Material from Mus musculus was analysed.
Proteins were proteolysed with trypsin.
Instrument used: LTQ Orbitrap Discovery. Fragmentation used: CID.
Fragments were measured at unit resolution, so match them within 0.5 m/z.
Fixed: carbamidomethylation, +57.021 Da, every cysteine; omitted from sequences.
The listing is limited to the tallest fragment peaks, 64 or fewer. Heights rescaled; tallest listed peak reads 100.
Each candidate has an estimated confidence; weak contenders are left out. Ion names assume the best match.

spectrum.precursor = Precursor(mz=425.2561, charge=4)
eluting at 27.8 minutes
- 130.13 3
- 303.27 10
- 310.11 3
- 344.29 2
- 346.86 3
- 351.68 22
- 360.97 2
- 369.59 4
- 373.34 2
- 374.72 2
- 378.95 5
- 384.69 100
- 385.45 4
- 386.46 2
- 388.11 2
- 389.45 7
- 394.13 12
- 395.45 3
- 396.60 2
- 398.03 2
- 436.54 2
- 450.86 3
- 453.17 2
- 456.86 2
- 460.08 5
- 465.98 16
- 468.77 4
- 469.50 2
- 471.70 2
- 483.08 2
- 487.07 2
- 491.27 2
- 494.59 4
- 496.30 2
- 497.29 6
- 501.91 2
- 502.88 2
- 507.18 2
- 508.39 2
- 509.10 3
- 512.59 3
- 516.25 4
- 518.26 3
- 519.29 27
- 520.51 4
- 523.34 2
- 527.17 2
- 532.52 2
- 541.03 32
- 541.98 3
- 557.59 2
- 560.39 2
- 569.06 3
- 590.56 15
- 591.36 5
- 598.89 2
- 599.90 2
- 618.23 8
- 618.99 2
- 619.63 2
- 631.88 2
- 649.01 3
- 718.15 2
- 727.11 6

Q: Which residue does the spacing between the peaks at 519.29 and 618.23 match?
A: The distance between the peaks is 98.94, which fits the residue mass of valine (V), 99.07.

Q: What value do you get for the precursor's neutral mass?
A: Neutral mass = 4 × (m/z − 1.00728) = 1696.995 Da.

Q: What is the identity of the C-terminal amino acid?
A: Lysine (K).

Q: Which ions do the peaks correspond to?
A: 303.27: y3 +GVK, 519.29: y5 +TD, 618.23: y6 +V, 497.29: b4, 541.03: b10²⁺, 590.56: b11²⁺ +V, 394.13: b11³⁺, 465.98: b13³⁺ +TD, 727.11: b14²⁺ +G, 130.13: y1-NH3

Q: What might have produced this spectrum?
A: IRVKPDKSGVVTDGVK
Chance of being right: 99%
Other contenders: -

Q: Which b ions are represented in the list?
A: b4, b10, b11, b13 and b14.

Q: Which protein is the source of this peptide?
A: Electron transfer flavoprotein subunit beta (Etfb, Q9DCW4), residues 20 to 35; it is shared, with other genes numbering 1.

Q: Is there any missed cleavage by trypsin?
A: It contains 2, located after R2 and K7.